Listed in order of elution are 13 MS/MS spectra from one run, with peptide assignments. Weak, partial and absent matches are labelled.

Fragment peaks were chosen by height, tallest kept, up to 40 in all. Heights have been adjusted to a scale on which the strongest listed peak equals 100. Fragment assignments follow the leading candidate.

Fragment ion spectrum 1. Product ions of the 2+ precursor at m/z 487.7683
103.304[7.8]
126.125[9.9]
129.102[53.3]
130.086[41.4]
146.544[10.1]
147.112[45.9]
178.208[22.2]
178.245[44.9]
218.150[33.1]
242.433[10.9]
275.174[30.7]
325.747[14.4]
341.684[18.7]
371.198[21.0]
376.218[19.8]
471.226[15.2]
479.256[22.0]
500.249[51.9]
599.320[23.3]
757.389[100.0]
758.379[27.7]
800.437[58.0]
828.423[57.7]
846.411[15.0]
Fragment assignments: y1 +K 147.11, y2 +A 218.15, y3 +G 275.17, y4 +T 376.22, b3 +RVD 371.20, b4 +E 500.25, b5 +V 599.32, b7 +TG 757.39, b8 +A 828.42, y1-18 129.10, y1-17 130.09, b6-18^2 341.68, precursor-17^2 479.26
Candidate: RVDEVTGAK
P(correct): 99%
Mass error: +2.9 ppm

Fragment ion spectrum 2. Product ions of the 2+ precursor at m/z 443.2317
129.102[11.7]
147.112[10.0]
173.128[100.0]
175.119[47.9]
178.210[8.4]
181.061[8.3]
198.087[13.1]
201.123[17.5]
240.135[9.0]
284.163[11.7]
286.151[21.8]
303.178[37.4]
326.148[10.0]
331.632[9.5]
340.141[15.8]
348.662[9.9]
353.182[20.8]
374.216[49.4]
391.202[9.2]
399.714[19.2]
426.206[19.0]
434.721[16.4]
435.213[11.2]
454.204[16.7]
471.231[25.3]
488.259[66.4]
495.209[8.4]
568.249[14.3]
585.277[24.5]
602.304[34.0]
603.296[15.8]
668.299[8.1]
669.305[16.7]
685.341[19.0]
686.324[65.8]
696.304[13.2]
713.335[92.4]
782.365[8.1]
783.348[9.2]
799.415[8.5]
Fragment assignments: y1 +R 175.12, y2 +Q 303.18, y3 +A 374.22, y4 +N 488.26, y5 +N 602.30, y6 +T(-18.01) 685.34, y7^2 +L 399.71, b2 +SL 201.12, b3 +T(-18.01) 284.16, y2-17 286.15, y4-17 471.23, y5-17 585.28, y7-17^2 391.20, a2 173.13, precursor-17^2 434.72, internal T(-18.01)N 198.09
Candidate: SLT(-18.01)NNAQR
P(correct): 85%
Mass error: +2.7 ppm

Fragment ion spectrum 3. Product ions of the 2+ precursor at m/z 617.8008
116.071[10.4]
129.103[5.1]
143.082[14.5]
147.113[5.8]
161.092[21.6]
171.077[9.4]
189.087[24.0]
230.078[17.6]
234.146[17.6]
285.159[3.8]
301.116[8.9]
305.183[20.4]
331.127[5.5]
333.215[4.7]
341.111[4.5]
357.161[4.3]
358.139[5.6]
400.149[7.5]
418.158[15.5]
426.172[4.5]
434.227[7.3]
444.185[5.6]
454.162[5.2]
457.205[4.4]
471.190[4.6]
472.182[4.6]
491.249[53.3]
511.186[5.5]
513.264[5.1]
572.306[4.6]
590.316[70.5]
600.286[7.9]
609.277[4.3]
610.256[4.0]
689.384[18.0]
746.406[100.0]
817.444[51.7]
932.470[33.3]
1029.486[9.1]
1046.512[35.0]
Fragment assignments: y1 +K 147.11, y2 +S 234.15, y3 +A 305.18, y4 +E 434.23, y5 +G 491.25, y6 +V 590.32, y7 +V 689.38, y8 +G 746.41, y9 +A 817.44, y10 +D 932.47, y11 +N 1046.51, b2 +ST 189.09, b4 +ND 418.16, y1-18 129.10, y6-18 572.31, y11-17 1029.49, b2-18 171.08, b4-18 400.15, a2 161.09, internal ND 230.08, internal NDA 301.12, internal TND 331.13, internal NDAG 358.14
Candidate: STNDAGVVGEASK
P(correct): 99%
Mass error: +2.7 ppm

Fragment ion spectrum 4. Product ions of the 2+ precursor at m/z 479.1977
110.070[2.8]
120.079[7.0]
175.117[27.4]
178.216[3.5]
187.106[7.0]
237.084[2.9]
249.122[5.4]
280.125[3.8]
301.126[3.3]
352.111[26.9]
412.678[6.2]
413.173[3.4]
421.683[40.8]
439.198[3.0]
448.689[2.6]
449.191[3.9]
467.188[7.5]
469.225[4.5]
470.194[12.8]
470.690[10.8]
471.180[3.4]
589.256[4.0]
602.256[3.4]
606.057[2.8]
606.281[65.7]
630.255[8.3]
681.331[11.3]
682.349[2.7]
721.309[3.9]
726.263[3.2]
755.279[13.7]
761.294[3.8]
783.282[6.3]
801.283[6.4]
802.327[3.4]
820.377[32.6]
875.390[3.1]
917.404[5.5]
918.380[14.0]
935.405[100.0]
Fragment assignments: y1 +R 175.12, y3 +YM 469.23, y4 +H 606.28, y5 +D 721.31, y6 +V 820.38, b2 +D(+21.98)V 237.08, b3 +D 352.11, b6 +HYM 783.28, y4-17 589.26, a6 755.28, precursor-18^2 470.19, imm. H 110.07
Candidate: DVDHYMR with a sodium ion in place of a proton (+21.982 Da); the site is not settled
P(correct): 90%

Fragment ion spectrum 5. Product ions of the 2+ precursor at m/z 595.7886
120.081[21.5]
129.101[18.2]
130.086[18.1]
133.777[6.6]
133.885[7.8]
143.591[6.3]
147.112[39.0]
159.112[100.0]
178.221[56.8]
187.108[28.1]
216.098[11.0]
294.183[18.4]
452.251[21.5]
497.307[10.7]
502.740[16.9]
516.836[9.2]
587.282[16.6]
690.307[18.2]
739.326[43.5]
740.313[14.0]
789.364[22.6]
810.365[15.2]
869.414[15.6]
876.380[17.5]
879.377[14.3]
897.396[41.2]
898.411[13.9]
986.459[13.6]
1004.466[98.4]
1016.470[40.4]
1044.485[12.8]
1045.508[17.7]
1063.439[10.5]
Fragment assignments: y1 +K 147.11, y2 +F 294.18, y4 +AS 452.25, y6 +TD(+21.98) 690.31, y7 +V 789.36, y9 +SQ 1004.47, y9^2 502.74, b2 +SV 187.11, b7 739.33, b8 +A 810.37, b9 +S 897.40, y1-18 129.10, y1-17 130.09, y9-18 986.46, b9-18 879.38, a2 159.11, precursor-17^2 587.28, internal SQ 216.10, imm. F 120.08
Candidate: SVSQVTDASFK + a sodium ion in place of a proton (+21.982 Da) (site open)
P(correct): 90%

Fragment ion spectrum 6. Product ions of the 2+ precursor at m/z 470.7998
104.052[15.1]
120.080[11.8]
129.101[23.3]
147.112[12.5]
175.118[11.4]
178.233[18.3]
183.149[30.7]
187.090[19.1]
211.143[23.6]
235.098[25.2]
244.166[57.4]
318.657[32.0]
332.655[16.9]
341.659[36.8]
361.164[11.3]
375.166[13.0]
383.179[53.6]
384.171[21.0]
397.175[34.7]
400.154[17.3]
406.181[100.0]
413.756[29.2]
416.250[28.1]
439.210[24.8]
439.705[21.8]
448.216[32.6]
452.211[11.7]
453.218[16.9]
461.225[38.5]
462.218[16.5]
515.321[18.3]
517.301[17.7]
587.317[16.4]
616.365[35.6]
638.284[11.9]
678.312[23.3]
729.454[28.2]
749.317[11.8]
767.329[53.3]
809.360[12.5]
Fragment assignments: y1 +K 147.11, y4 +PTA 416.25, y5 +T 517.30, y6 +V 616.37, y7 +L 729.45, y8^2 +P 413.76, b2 +LP 211.14, y1-18 129.10, a2 183.15
Candidate: LPLVTPTAK isolated at M+1
P(correct): 99%

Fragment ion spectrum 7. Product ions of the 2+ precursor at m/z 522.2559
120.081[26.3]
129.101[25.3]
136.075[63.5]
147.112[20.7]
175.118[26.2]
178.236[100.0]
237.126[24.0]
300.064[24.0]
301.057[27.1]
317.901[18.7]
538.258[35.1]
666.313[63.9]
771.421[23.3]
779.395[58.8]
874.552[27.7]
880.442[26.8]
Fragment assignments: y1 +R 175.12, y4 +TMM 538.26, y5 +Q 666.31, y6 +I 779.40, y7 +T 880.44, a2 237.13, imm. Y 136.08
Candidate: YTIQTMMR
P(correct): 99%
Mass error: +3.1 ppm

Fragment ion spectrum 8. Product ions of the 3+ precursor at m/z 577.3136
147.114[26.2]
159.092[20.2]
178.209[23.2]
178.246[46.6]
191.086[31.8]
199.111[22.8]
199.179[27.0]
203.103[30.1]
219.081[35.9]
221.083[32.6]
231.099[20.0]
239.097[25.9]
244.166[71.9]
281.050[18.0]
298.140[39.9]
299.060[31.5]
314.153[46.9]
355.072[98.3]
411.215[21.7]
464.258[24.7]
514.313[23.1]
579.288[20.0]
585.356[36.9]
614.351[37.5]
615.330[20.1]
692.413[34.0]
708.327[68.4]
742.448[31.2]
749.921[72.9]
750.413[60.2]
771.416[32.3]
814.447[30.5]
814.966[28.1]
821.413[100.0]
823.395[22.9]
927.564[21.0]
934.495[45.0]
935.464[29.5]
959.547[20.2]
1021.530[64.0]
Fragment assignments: y1 +K 147.11, y2 +P 244.17, y4 +NR 514.31, y5 +A 585.36, y11^2 692.41, y12^2 +D 749.92, y13^2 +E 814.45, b2 +TE 231.10, a2 203.10, internal PIFWA 615.33, imm. W 159.09
Candidate: TEDVRPIFWANRPK isolated at M+1
P(correct): 99%

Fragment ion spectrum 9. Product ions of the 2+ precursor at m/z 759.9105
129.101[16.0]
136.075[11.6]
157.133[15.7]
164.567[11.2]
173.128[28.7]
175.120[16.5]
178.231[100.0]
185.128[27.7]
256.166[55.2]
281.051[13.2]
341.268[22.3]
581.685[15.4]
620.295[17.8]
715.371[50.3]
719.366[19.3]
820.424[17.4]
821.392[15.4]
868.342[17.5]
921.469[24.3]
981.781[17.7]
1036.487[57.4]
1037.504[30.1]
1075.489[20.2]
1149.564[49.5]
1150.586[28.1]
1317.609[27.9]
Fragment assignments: y6 620.30, y7 +V 719.37, y8 +T 820.42, y9 +T 921.47, y10 +D 1036.49, y11 +L 1149.56, b2 +LA 185.13, b3 +A 256.17, a2 157.13
Candidate: LAALLDTTVSDAEAK isolated at M+1
P(correct): 99%

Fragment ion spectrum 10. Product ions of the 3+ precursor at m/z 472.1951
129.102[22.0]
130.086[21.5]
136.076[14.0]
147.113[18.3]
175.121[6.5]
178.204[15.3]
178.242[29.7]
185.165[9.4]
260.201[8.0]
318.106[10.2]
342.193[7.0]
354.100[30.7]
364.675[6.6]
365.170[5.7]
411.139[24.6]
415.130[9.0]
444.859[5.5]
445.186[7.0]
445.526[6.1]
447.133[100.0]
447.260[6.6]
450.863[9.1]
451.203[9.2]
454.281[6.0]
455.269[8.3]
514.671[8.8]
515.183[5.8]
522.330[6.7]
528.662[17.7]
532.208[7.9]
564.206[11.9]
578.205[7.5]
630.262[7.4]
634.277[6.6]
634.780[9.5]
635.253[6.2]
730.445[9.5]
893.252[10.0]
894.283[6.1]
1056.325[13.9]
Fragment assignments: y1 +K 147.11, y2 +I 260.20, y4 +YV 522.33, y10^2 634.28, b7 893.25, b8 +Y 1056.33, y1-18 129.10, y1-17 130.09, precursor-64^3 450.86, imm. Y 136.08, y10^2 13C 634.78
Candidate: M(+15.99)GYWDADYVIK, carrying a calcium ion in place of two protons (+37.947 Da) at an undetermined site
P(correct): 90%

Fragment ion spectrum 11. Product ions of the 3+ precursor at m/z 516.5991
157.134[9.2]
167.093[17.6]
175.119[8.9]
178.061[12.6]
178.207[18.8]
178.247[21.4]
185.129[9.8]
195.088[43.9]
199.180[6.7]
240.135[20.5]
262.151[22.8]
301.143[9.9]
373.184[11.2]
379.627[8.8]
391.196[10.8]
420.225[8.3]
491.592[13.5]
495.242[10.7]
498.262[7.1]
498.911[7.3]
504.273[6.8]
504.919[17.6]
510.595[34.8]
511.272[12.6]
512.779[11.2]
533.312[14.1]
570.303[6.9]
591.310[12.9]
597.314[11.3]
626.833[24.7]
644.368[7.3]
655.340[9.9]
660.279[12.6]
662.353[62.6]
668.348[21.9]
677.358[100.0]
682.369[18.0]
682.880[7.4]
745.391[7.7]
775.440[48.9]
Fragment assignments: y1 +R 175.12, y2 +S 262.15, y3 +E 391.20, y4 +I 504.27, y5 +S 591.31, y6 +A 662.35, y7 +L 775.44, y11^2 626.83, y12^2 +T 677.36, b2 +GH 195.09, b6 660.28, y3-18 373.18, y12-18^2 668.35, b11-18^2 570.30, a2 167.09, precursor-18^3 510.60, internal LA-28 157.13, internal LA 185.13
Candidate: GHTLDNILASIESR with a sodium ion in place of a proton (+21.982 Da); the site is not settled
P(correct): 90%

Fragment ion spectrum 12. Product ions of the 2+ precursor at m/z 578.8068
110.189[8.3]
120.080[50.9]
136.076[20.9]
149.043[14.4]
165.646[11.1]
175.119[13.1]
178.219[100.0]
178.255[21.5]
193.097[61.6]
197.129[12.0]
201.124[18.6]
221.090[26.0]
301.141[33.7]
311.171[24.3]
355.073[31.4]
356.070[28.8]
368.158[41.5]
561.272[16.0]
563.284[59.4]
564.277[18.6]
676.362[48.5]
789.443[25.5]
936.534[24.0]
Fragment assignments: y5 563.28, y6 +I 676.36, y7 +L 789.44, y8 +F 936.53, b2 +GY 221.09, b3 +F 368.16, a2 193.10, imm. F 120.08, imm. Y 136.08
Candidate: GYFLIGPFDK
P(correct): 80%

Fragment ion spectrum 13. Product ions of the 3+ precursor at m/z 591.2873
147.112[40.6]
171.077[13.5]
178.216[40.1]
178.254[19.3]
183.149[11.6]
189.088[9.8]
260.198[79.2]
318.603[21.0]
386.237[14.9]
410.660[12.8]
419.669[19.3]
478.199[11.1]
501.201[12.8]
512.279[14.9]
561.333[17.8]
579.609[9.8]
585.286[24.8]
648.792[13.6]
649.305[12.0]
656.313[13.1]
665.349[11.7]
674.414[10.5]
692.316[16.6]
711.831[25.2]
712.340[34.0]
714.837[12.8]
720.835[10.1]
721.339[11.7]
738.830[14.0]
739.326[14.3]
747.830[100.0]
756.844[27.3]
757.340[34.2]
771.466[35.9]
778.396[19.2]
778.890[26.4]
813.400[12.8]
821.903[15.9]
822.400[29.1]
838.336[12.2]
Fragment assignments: y1 +K 147.11, y2 +L 260.20, y5 +VSD 561.33, y6 +L 674.41, y7 +P 771.47, y7^2 386.24, y15^2 778.40, y16^2 +S 821.90, b9 838.34, y12-17^2 656.31, y16-17^2 813.40, a2 189.09, precursor-18^3 585.29, internal PLVSD 512.28, y16^2 13C 822.40
Candidate: ESGGLGDLAYPLVSDLK + a calcium ion in place of two protons (+37.947 Da) (site open)
P(correct): 90%

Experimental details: Organism of origin: Pyropia haitanensis. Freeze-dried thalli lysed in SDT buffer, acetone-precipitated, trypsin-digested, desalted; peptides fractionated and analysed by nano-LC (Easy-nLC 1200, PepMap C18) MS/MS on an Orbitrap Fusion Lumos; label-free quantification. Sample conditions: material: thalli; treatment: hydrated (control). Proteins were digested with trypsin. Instrument and fragmentation method: Orbitrap Fusion Lumos, HCD.